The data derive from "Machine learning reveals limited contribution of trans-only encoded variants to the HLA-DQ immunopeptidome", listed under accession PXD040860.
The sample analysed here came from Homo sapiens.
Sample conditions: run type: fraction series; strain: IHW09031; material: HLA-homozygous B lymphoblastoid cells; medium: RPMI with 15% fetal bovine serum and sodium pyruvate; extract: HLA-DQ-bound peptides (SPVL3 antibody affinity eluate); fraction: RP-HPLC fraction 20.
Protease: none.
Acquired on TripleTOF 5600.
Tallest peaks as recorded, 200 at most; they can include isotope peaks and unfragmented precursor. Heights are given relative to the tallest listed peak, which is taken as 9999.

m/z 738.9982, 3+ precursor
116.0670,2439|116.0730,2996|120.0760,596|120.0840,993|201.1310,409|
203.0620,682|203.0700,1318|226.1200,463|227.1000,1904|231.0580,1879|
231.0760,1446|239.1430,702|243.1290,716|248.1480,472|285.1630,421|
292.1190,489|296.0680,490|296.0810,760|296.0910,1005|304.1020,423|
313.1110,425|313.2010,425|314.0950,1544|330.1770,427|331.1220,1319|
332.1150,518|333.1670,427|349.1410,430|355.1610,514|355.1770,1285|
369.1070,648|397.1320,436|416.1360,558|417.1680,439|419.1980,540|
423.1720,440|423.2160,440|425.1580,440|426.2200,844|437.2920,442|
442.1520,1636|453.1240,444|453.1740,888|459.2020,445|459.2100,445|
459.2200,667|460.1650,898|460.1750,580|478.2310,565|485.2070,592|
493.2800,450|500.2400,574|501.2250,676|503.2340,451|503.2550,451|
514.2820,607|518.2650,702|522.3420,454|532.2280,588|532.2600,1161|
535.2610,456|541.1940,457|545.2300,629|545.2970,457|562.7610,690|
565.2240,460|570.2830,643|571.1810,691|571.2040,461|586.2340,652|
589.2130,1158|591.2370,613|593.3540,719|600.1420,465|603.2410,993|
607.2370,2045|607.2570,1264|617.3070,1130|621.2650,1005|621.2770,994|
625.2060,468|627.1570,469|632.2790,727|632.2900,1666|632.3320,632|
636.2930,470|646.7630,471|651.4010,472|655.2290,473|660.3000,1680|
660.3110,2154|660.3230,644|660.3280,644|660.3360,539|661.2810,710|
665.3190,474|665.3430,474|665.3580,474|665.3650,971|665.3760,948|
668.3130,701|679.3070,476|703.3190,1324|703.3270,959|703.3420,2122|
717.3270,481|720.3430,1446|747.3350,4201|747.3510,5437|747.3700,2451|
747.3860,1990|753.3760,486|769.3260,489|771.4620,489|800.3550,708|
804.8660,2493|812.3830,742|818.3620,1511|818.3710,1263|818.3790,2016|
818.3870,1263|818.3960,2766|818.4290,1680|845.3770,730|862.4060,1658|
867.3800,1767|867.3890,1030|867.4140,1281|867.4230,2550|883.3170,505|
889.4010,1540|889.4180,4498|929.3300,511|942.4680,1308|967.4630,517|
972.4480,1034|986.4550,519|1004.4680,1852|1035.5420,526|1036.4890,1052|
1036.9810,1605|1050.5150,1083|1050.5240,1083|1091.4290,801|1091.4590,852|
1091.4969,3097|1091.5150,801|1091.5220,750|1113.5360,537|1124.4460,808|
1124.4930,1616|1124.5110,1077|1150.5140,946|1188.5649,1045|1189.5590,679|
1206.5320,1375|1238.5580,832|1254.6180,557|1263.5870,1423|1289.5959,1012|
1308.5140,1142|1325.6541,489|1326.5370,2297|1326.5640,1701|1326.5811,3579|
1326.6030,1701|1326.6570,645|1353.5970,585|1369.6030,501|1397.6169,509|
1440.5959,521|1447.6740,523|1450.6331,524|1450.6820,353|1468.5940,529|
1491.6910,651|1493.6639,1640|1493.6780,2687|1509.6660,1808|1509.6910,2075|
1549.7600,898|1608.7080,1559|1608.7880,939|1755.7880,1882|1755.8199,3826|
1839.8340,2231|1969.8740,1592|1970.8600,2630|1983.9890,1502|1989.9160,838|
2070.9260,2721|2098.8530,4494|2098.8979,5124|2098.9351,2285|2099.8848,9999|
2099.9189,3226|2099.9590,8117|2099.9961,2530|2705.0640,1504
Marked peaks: y1 +P = 116.0730; y4 +RME = 532.2600; y5 +Q = 660.3110; y6 +S = 747.3510; y7 +A = 818.3790; y8 +A = 889.4180; y9 +D = 1004.4680; y10 +S = 1091.4969; y11 +D = 1206.5320; y12 +F = 1353.5970; y13 +R = 1509.6660; y14 +V = 1608.7080; y14(2+) = 804.8660; y15 +F = 1755.8199; y16(2+) +Q = 942.4680; y18 +DT = 2099.9590; y18(2+) = 1050.5150; b2 +DD = 231.0580; b3 +T = 332.1150; b4 +Q = 460.1650; b5 +F = 607.2370; b7 +VR = 862.4060; b9 +FD = 1124.4930; b9(2+) = 562.7610; b11 +SD = 1326.5640; b12 +A = 1397.6169; b13 +A = 1468.5940; b16 +SQR = 1839.8340; b17 +M = 1970.8600; b18 +E = 2099.8848; y2-H2O = 227.1000; y7-H2O = 800.3550; y9-H2O = 986.4550; y12-H2O(2+) = 668.3130; y13-H2O = 1491.6910; b3-H2O = 314.0950; b4-H2O = 442.1520; b5-H2O = 589.2130; b7-NH3 = 845.3770; b11-H2O = 1308.5140; b13-H2O = 1450.6331; b14-H2O(2+) = 769.3260; a2 = 203.0700; a12 = 1369.6030; int QR = 285.1630; int RFD = 419.1980; int SQRM = 503.2340; int VRFD = 518.2650; imm. F = 120.0840
Matches:
1) DDTQFVRFDSDAASQRMEP: 99%
Mods: none
Elemental formula: C92H139N27O35S
Theoretical neutral mass: 2213.9648 Da
Mass error: +3.6 ppm
Intensity explained: 37%
Backbone bonds with an ion: 18 of 18
Species: Homo sapiens
Measured neutral mass: 2213.973 Da